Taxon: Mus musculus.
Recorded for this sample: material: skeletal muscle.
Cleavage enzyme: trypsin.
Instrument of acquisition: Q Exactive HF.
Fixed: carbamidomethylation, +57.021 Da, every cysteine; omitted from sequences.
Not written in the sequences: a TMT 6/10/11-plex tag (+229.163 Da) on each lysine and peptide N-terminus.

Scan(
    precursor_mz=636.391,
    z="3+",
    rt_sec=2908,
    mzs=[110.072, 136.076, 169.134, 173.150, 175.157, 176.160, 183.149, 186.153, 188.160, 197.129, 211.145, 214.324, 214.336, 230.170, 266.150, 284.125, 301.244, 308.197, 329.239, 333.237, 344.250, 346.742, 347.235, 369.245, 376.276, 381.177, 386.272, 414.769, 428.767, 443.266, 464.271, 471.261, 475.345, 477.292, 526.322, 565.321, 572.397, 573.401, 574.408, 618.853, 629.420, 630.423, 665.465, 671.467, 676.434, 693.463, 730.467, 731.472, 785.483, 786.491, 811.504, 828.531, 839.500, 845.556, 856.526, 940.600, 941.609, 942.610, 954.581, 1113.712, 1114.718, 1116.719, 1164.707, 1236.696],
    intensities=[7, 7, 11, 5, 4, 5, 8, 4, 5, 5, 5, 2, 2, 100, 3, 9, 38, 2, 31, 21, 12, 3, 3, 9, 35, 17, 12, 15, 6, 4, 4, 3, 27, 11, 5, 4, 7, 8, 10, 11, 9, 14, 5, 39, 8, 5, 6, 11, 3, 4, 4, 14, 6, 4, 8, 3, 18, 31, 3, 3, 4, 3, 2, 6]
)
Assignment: RPPLYPPADPVVK (very high)
Modified residues: only the fixed ones | Formula: C85[13C]8H149N19[15N]2O21 | Calculated monoisotopic mass: 1906.1446 Da | Backbone bonds with an ion: 10 of 12 | Observed mass: 1906.151 Da | Order not fixed by the main ion series: P7-A8
Marked peaks: tag ion = 230.170, y4 = 671.467, y1 = 376.276, y2 = 475.345, internal PPAD = 381.177, a5 = 828.531, b1 = 386.272, b6++ = 477.292, b9++ = 618.853, y3 = 574.408, internal PAD = 284.125, b5 = 856.526, b4-NH3 = 676.434, imm Y = 136.076, b5++ = 428.767, b9 = 1236.696, b5-NH3 = 839.500, b4 = 693.463, y8++ = 526.322, a4 = 665.465, y5 = 786.491, y10+++ = 443.266, internal PPA = 266.150, b4++ = 347.235, internal PPLY = 471.261, y7 = 954.581, internal PPL = 308.197
Likely interfering peptide: VPLTGPVK, charge 2, m/z 634.92; its peaks: y3 = 572.397, y4 = 629.420, y5 = 730.467, y7 = 940.600